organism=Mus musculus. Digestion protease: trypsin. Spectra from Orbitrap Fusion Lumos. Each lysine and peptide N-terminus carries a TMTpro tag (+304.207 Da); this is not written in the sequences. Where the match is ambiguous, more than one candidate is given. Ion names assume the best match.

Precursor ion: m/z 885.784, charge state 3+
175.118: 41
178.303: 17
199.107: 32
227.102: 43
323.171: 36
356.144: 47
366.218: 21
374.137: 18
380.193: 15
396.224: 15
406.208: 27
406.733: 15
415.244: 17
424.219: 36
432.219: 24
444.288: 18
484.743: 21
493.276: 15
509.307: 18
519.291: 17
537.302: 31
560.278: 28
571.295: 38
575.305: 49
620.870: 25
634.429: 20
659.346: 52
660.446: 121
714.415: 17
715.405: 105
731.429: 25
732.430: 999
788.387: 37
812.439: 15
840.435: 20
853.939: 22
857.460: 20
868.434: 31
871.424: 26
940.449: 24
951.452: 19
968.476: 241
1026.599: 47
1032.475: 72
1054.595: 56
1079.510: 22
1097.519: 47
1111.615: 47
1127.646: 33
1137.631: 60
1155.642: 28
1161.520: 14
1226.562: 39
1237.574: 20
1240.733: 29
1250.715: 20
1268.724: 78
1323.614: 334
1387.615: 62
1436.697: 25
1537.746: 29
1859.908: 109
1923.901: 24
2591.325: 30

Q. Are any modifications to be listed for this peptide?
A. Yes, namely oxidation on M14.

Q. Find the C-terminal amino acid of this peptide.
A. Arginine, R.

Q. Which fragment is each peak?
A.
| m/z | ion |
|---|---|
| 175.118 | y1 +R |
| 432.219 | y4 +GAE |
| 560.278 | y5 +Q |
| 659.346 | y6 +V |
| 788.387 | y7 +E |
| 1032.475 | y9 +PM[Oxidation] |
| 1161.520 | y10 +E |
| 1387.615 | y12 +PE |
| 1923.901 | y17 |
| 732.430 | b4 |
| 415.244 | b5^2+ +P |
| 1054.595 | b7 +PQ |
| 1155.642 | b8 +T |
| 1268.724 | b9 +L |
| 812.439 | b12^2+ +PEE |
| 871.424 | y8-CH4SO |
| 968.476 | y9-CH4SO |
| 1097.519 | y10-CH4SO |
| 1226.562 | y11-CH4SO |
| 1323.614 | y12-CH4SO |
| 1436.697 | y13-CH4SO |
| 1537.746 | y14-CH4SO |
| 1859.908 | y17-CH4SO |
| 714.415 | b4-H2O |
| 715.405 | b4-NH3 |
| 406.733 | b5-NH3^2+ |
| 519.291 | b7-NH3^2+ |
| 1137.631 | b8-H2O |
| 1250.715 | b9-H2O |
| 1026.599 | a7 |
| 1127.646 | a8 |
| 1240.733 | a9 |
| 199.107 | int. PE-CO |
| 227.102 | int. PE |
| 323.171 | int. PPQ |
| 356.144 | int. PEE |
| 374.137 | int. EPM[Oxidation] |
| 424.219 | int. PPQT |
| 537.302 | int. PPQTL |

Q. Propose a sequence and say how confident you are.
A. RVGDPPQTLPEEPM[Oxidation]EVQGAER (prob. 99%)